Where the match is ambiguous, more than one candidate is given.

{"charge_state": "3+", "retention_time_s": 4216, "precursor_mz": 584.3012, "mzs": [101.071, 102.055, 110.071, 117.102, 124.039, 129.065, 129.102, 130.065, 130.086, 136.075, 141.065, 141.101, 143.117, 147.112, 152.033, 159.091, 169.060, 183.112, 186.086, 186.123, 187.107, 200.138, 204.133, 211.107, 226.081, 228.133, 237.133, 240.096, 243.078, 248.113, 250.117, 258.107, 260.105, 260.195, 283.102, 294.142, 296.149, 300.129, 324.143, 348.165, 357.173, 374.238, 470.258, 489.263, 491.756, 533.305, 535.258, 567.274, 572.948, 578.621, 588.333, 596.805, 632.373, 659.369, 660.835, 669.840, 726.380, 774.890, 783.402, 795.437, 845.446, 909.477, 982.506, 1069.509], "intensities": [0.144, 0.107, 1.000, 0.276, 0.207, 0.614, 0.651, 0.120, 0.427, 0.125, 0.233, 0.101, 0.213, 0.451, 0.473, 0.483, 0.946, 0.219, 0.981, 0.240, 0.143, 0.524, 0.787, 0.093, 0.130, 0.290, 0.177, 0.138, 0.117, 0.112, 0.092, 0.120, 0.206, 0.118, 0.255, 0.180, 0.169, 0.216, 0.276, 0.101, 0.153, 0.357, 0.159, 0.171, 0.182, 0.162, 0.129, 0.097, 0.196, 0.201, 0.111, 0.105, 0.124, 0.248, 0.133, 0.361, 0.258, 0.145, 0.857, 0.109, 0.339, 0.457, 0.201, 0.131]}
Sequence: GQNLEQVHWAVDGLGK (very high, 99%)
PTMs: none; Elemental formula: C77H119N23O24; Theoretical neutral mass: 1749.8798 Da; Share of listed intensity explained: 71%; Cleavages seen: 11 of 15; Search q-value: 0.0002
Matched peaks: 110.07 (immonium H), 186.09 (b2), 169.06 (b2-NH3), 783.40 (y14++), 204.13 (y2), 129.10 (y1-H2O), 200.14 (NL-CO internal), 159.09 (immonium W), 147.11 (y1), 130.09 (y1-NH3), 669.84 (y12++), 374.24 (y4), 845.45 (y8), 228.13 (NL internal), 324.14 (HW internal), 726.38 (y13++), 283.10 (b3-NH3), 659.37 (y7), 186.12 (y2-H2O), 300.13 (b3), 578.62 (p-NH3+++), 982.51 (y9), 491.76 (y9++), 237.13 (VH internal), 489.26 (y5), 296.15 (HW-CO internal), 470.26 (LEQV internal), 357.17 (NLE internal), 774.89 (y14-NH3++), 101.07 (immonium Q), 187.11 (y2-NH3), 240.10 (EQ-H2O internal), 660.84 (y12-H2O++), 258.11 (EQ internal), 588.33 (y6), 102.06 (immonium E), 596.81 (y11-NH3++)
Likely interfering peptide: VC[Carbamidomethyl]NYVSWIK, 2+, precursor 584.80. Ions: 260.11 (b2), 260.20 (y2), 533.31 (y4), 632.37 (y5), 795.44 (y6), 909.48 (y7), 1069.51 (y8)

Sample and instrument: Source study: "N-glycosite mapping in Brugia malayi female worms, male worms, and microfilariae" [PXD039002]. The material is from Brugia malayi. Enzymatic digestion was performed using trypsin. How were the spectra acquired? On Q Exactive, using HCD.